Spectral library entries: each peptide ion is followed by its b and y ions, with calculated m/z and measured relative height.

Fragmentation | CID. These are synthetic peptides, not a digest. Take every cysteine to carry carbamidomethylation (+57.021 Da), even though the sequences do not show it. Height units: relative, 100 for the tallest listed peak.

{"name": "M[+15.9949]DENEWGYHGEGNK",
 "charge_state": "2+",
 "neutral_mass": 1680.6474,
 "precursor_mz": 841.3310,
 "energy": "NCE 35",
 "m_z": [261.156, 263.070, 318.177, 392.112, 431.196, 447.220, 504.241, 506.155, 524.236, 588.757, 618.225, 635.198, 641.300, 645.779, 682.746, 710.300, 768.278, 804.363, 821.277, 861.385, 878.299, 1041.362, 1047.464, 1176.507, 1178.421, 1235.442, 1290.550, 1364.485, 1419.592, 1421.506, 1534.619, 1535.549],
 "I": [2, 6, 16, 13, 1, 6, 55, 9, 3, 4, 6, 37, 59, 7, 2, 70, 13, 32, 17, 100, 5, 9, 90, 20, 35, 6, 21, 24, 4, 4, 2, 8],
 "ion": ["y2", "b2", "y3", "b3", "y8²⁺", "y4", "y5", "b4", "y9²⁺", "y10²⁺", "b10²⁺", "b5", "y6", "y11²⁺", "b11²⁺", "y12²⁺", "b13²⁺", "y7", "b6", "y8", "b7", "b8", "y9", "y10", "b9", "b10", "y11", "b11", "y12", "b12", "y13", "b13"]}

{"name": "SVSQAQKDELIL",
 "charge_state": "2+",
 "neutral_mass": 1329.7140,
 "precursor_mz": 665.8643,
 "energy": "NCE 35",
 "m_z": [245.186, 274.140, 358.270, 402.198, 422.712, 429.750, 465.269, 473.235, 487.233, 487.313, 543.775, 572.814, 600.317, 602.340, 622.348, 729.389, 730.435, 844.416, 858.493, 929.530, 973.458, 1057.589, 1086.543, 1144.621, 1199.627],
 "I": [8, 1, 2, 1, 1, 1, 1, 3, 5, 5, 92, 7, 100, 3, 1, 4, 4, 2, 2, 3, 7, 1, 72, 2, 2],
 "ion": ["y2", "b3", "y3", "b4", "b8²⁺", "y7²⁺", "y8²⁺", "b5", "b9²⁺", "y4", "b10²⁺", "y10²⁺", "b11²⁺", "y5", "y11²⁺", "b7", "y6", "b8", "y7", "y8", "b9", "y9", "b10", "y10", "b11"]}

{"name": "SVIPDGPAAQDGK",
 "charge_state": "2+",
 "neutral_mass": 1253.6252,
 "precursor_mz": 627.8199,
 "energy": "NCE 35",
 "m_z": [187.108, 204.134, 300.192, 319.161, 372.188, 397.245, 447.220, 478.228, 512.271, 518.257, 534.770, 569.293, 584.304, 589.294, 666.346, 686.347, 737.383, 743.368, 808.420, 858.395, 936.479, 955.448, 1051.505, 1068.532, 1108.527],
 "I": [3, 1, 12, 1, 1, 1, 2, 100, 2, 1, 32, 2, 1, 1, 1, 2, 1, 5, 2, 1, 1, 71, 1, 2, 1],
 "ion": ["b2", "y2", "b3", "y3", "y8²⁺", "b4", "y4", "y10²⁺", "b5", "y5", "y11²⁺", "b6", "y12²⁺", "y6", "b7", "y7", "b8", "y8", "b9", "y9", "b10", "y10", "b11", "y11", "b12"]}

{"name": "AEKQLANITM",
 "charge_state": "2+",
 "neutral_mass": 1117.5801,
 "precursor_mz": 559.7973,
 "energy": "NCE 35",
 "m_z": [201.087, 251.106, 329.182, 364.190, 378.206, 434.748, 457.241, 459.758, 478.233, 485.272, 524.279, 549.270, 570.325, 641.362, 662.354, 755.405, 790.413, 868.489, 918.508, 969.536, 1047.550],
 "I": [4, 63, 8, 19, 3, 18, 9, 3, 34, 100, 2, 30, 30, 53, 6, 32, 7, 80, 13, 31, 1],
 "ion": ["b2", "y2", "b3", "y3", "b7²⁺", "b8²⁺", "b4", "y8²⁺", "y4", "b9²⁺", "y9²⁺", "y5", "b5", "b6", "y6", "b7", "y7", "b8", "y8", "b9", "y9"]}

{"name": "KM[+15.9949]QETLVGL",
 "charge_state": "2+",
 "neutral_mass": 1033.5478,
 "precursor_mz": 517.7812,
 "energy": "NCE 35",
 "m_z": [189.123, 267.123, 276.138, 288.192, 317.647, 374.189, 401.276, 404.196, 423.723, 452.234, 502.324, 533.239, 631.366, 634.286, 747.371, 759.425, 846.439, 903.460, 906.460],
 "I": [40, 1, 2, 18, 1, 10, 8, 3, 48, 44, 6, 6, 2, 8, 46, 2, 100, 13, 1],
 "ion": ["y2", "b4²⁺", "b2", "y3", "b5²⁺", "b6²⁺", "y4", "b3", "b7²⁺", "b8²⁺", "y5", "b4", "y6", "b5", "b6", "y7", "b7", "b8", "y8"]}

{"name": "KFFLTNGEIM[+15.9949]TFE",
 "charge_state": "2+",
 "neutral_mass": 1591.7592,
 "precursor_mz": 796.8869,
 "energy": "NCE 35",
 "m_z": [276.171, 295.129, 376.211, 396.177, 423.239, 469.243, 536.323, 543.212, 599.302, 637.371, 649.826, 656.296, 723.360, 751.414, 785.339, 808.435, 842.360, 937.478, 956.403, 1050.562, 1057.451, 1170.535, 1197.597, 1298.645, 1317.603, 1445.713, 1464.672],
 "I": [5, 30, 1, 25, 12, 1, 48, 38, 5, 34, 37, 24, 100, 21, 6, 4, 11, 36, 21, 72, 36, 21, 64, 48, 17, 2, 1],
 "ion": ["b2", "y2", "b6²⁺", "y3", "b3", "b8²⁺", "b4", "y4", "b10²⁺", "b5", "b11²⁺", "y5", "b12²⁺", "b6", "y6", "b7", "y7", "b8", "y8", "b9", "y9", "y10", "b10", "b11", "y11", "b12", "y12"]}

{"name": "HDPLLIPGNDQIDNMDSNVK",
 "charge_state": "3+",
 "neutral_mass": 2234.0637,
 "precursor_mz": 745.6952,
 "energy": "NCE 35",
 "m_z": [232.119, 246.181, 253.093, 281.645, 288.661, 345.203, 347.165, 350.146, 360.224, 404.187, 422.240, 447.256, 461.700, 463.230, 479.261, 518.242, 536.775, 562.283, 576.314, 582.272, 600.804, 639.785, 657.346, 689.398, 693.324, 696.807, 714.859, 725.317, 773.844, 786.451, 807.367, 843.472, 886.928, 894.915, 922.393, 957.515, 991.996, 1035.478, 1044.986, 1049.510, 1072.542, 1163.536, 1200.601, 1278.563, 1313.685, 1392.606, 1428.712, 1449.627, 1546.680],
 "I": [1, 1, 1, 1, 1, 1, 1, 1, 1, 1, 1, 2, 1, 1, 1, 3, 1, 4, 8, 1, 3, 2, 12, 53, 2, 3, 2, 2, 100, 1, 3, 2, 1, 2, 11, 1, 1, 3, 4, 1, 1, 1, 1, 1, 1, 1, 1, 1, 1],
 "ion": ["b4²⁺", "y2", "b2", "y5²⁺", "b5²⁺", "b6²⁺", "y6²⁺", "b3", "y3", "y7²⁺", "b8²⁺", "y4", "y8²⁺", "b4", "b9²⁺", "y9²⁺", "b10²⁺", "y5", "b5", "y10²⁺", "b11²⁺", "y11²⁺", "b12²⁺", "b6", "y6", "y12²⁺", "b13²⁺", "y13²⁺", "y14²⁺", "b7", "y7", "b8", "y16²⁺", "b16²⁺", "y8", "b9", "y18²⁺", "y9", "b19²⁺", "y19²⁺", "b10", "y10", "b11", "y11", "b12", "y12", "b13", "y13", "y14"]}

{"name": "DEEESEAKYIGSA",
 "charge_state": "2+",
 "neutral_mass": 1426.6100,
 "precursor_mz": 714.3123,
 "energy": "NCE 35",
 "m_z": [234.108, 245.077, 347.193, 355.198, 374.119, 503.162, 510.256, 541.220, 590.194, 592.278, 597.762, 626.272, 638.351, 656.799, 669.788, 709.388, 719.237, 790.274, 838.430, 918.369, 925.463, 1054.505, 1081.432, 1183.548, 1194.516, 1251.538, 1338.570],
 "I": [12, 5, 7, 1, 5, 10, 12, 4, 6, 8, 12, 8, 23, 18, 54, 1, 2, 21, 10, 11, 18, 8, 29, 3, 100, 19, 1],
 "ion": ["y3", "b2", "y4", "y7²⁺", "b3", "b4", "y5", "b9²⁺", "b5", "y11²⁺", "b10²⁺", "b11²⁺", "y6", "y12²⁺", "b12²⁺", "y7", "b6", "b7", "y8", "b8", "y9", "y10", "b9", "y11", "b10", "b11", "b12"]}